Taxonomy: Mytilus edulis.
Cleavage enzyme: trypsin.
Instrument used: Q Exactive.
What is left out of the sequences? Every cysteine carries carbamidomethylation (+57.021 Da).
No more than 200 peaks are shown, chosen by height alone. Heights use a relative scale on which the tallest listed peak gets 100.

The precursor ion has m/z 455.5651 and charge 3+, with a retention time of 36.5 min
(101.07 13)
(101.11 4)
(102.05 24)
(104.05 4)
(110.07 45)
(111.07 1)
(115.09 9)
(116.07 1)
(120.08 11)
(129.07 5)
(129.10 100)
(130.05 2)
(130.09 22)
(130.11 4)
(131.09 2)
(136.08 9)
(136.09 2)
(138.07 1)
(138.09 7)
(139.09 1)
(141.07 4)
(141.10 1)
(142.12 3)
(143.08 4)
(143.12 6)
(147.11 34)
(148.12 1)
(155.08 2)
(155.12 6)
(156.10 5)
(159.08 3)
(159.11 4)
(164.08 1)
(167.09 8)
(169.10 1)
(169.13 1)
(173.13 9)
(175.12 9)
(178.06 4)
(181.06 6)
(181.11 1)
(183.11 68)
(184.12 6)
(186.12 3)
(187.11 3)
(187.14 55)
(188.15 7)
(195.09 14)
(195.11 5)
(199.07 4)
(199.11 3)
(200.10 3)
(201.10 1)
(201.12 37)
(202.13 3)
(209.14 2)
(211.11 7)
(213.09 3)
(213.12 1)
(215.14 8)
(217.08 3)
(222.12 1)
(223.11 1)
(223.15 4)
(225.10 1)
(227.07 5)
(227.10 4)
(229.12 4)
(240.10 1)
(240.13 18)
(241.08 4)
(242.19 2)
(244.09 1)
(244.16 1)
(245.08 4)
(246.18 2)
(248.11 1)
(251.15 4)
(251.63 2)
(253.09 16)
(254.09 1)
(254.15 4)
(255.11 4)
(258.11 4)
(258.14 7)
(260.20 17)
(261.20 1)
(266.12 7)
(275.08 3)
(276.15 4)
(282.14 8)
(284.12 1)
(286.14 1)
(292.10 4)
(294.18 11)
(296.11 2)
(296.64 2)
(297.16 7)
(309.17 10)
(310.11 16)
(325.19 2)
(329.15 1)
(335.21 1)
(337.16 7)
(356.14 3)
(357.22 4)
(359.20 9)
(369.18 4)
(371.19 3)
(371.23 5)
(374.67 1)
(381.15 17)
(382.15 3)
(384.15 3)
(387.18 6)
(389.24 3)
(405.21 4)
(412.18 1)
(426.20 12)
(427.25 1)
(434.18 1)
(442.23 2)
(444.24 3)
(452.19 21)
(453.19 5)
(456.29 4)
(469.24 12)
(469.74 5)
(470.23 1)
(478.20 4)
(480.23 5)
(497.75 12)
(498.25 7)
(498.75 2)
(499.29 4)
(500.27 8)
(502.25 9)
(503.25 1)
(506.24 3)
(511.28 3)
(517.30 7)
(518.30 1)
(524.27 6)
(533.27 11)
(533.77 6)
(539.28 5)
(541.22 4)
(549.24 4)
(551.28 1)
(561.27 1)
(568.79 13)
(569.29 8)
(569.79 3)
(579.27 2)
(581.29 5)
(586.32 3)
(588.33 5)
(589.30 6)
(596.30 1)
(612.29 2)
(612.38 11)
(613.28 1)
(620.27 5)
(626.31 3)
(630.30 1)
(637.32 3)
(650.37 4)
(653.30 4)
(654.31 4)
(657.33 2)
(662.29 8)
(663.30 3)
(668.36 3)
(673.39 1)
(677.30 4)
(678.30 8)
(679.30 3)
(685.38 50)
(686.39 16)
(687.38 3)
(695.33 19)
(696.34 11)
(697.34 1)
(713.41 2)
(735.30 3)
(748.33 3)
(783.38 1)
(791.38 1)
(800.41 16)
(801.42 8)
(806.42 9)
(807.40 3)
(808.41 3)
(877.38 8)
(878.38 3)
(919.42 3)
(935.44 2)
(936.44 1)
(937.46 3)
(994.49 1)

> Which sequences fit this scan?
EVAAGHDPAQELK
Match confidence: 0.99

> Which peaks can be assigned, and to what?
101.07 (immonium Q) | 101.11 (immonium K) | 102.05 (a1+) | 110.07 (immonium H) | 111.07 (immonium H M+1) | 129.10 (y1-H2O+) | 130.09 (y1-NH3+) | 130.11 (y1-H2O+ M+1) | 131.09 (y1-NH3+ M+1) | 147.11 (y1+) | 148.12 (y1+ M+1) | 200.10 (internal AAG) | 201.12 (a2+) | 202.13 (a2+ M+1) | 211.11 (b2-H2O+) | 229.12 (b2+) | 242.19 (y2-H2O+) | 260.20 (y2+) | 261.20 (y2+ M+1) | 266.12 (internal AGH) | 282.14 (b3-H2O+) | 284.12 (internal DPA) | 297.16 (internal PAQ) | 310.11 (internal GHD) | 329.15 (internal AQE) | 337.16 (internal AAGH) | 371.19 (b4+) | 371.23 (y3-H2O+) | 381.15 (internal AGHD) | 382.15 (internal AGHD M+1) | 389.24 (y3+) | 412.18 (internal DPAQ) | 426.20 (internal PAQE) | 469.24 (y8++) | 469.74 (y8++ M+1) | 497.75 (y9++) | 498.25 (y9++ M+1) | 498.75 (y9++ M+2) | 499.29 (y4-H2O+) | 500.27 (y4-NH3+) | 517.30 (y4+) | 518.30 (y4+ M+1) | 533.27 (y10++) | 533.77 (y10++ M+1) | 539.28 (internal PAQEL) | 568.79 (y11++) | 569.29 (y11++ M+1) | 588.33 (y5+) | 662.29 (b7-H2O+) | 663.30 (b7-H2O+ M+1) | 668.36 (y6-NH3+) | 685.38 (y6+) | 686.39 (y6+ M+1) | 783.38 (y7-NH3+) | 800.41 (y7+) | 801.42 (y7+ M+1) | 994.49 (y9+)

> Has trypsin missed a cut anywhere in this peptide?
No, none.

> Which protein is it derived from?
Ig-like domain-containing protein (MEDL_46738, A0A8S3TW36), residues 605 to 617.

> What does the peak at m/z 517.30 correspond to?
For m/z 517.30, the assignment is y4+: the last 4 residues (QELK), charge 1+.